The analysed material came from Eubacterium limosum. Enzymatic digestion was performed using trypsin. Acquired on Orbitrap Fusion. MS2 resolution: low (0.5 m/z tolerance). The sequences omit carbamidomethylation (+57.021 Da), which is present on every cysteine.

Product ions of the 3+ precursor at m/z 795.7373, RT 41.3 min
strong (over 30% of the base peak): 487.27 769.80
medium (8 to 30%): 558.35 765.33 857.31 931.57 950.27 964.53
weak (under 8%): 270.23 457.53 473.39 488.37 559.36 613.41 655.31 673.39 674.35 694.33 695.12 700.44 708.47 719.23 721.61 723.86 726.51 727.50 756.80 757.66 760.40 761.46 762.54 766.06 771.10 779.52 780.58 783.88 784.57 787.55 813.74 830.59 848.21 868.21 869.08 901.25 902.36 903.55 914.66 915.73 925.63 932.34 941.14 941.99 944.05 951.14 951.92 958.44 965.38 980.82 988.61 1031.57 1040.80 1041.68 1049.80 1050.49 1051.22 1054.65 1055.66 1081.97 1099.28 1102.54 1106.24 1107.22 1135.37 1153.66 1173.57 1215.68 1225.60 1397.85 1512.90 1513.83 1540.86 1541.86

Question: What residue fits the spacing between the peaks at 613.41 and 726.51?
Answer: The two peaks differ by 113.10; this matches leucine or isoleucine (L/I), residue mass 113.08.

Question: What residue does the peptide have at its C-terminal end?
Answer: Arginine, R.

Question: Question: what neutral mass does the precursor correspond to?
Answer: Take the m/z, subtract 1.00728, multiply what remains by 3, and you get 2384.190 Da.

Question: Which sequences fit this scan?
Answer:
  STVPDLLAGAEVLMDLSDAPNTR, 0.99

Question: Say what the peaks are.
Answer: y4 at 487.27, b19(2+) at 950.27, b17(2+) at 857.31, y5 at 558.35, y7 at 760.40, y20(2+) at 1049.80, y6 at 673.39, b16(2+) at 813.74, y4 M+1 at 488.37, b19-18(2+) at 941.14, y7 M+1 at 761.46, b17-18(2+) at 848.21, b18(2+) at 914.66, y10-17 at 1102.54, b7 at 726.51, b10 at 925.63, b6 at 613.41, y6 M+1 at 674.35, y5 M+1 at 559.36, b8-18 at 779.52, b3-18 at 270.23, b7 M+1 at 727.50, b12 at 1153.66, b8-18 M+1 at 780.58

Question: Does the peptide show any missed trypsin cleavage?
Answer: Count: 0.

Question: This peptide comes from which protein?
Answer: Peptidase S8/S53 domain-containing protein (B2M23_05000, A0AAC9QSJ7), residues 55 to 77.

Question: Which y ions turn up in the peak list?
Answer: y4, y5, y6, y7 and y20.